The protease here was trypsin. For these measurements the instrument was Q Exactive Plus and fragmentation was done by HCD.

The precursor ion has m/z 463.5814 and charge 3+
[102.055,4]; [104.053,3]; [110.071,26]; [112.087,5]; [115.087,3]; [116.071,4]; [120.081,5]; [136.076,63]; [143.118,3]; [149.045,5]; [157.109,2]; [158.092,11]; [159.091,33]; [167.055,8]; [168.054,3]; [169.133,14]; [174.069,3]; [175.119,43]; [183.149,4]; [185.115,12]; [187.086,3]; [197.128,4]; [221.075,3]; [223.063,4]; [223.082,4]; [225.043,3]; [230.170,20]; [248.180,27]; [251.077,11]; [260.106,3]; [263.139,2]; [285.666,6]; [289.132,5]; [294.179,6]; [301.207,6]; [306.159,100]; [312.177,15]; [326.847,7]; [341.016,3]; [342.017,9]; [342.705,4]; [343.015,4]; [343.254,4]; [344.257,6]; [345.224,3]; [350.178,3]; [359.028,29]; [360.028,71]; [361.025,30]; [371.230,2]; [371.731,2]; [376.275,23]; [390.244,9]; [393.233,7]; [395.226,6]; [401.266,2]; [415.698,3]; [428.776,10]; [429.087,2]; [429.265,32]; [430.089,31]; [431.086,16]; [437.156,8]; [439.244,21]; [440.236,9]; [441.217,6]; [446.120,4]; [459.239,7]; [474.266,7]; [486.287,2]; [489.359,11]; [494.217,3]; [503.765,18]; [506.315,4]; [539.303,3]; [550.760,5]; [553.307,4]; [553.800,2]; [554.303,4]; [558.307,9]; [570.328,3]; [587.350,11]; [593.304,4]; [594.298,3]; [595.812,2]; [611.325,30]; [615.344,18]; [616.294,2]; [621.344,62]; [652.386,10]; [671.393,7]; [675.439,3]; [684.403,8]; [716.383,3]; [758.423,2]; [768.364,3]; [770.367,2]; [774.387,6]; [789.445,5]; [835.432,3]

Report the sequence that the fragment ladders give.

From precursor m/z 463.5814 and charge 3+, the neutral mass comes to 1387.722 Da.

y ions: C-terminus first, starting mass water plus a proton (19.018):
y1 175.119: +156.101 = R
y2 312.177: +137.058 = H
y3 441.217: +129.040 = E
y4 554.303: +113.086 = L/I
y5 611.325: +57.022 = G
y6 774.387: +163.062 = Y
The gap from the last y ion to the whole peptide (MH+) is 614.34, which corresponds to an unresolved gap

The b ions, taken from the N-terminus, build up from a proton (1.007):
b1 301.207: +300.200 = A with the terminal +229.16
b2 429.265: +128.058 = Q
b3 615.344: +186.079 = W
b5 835.432: +220.088 = maybe G + Y; order not shown

The match is [+229.1629]-AQWYGLEHR (calculated mass 1387.720 Da). The mass differences alone cannot distinguish L from I.

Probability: 0.99
Peak identities: 102.055 [E immonium], 110.071 [H immonium], 112.087 [R-17 immonium], 136.076 [Y immonium], 157.109 [y_1-18], 158.092 [y_1-17], 159.091 [W immonium], 175.119 [y_1], 230.170 [tag ion], 301.207 [b_1], 312.177 [y_2], 401.266 [a_2], 429.265 [b_2], 441.217 [y_3], 554.303 [y_4], 587.350 [a_3], 594.298 [y_5-17], 611.325 [y_5], 615.344 [b_3], 774.387 [y_6], 835.432 [b_5]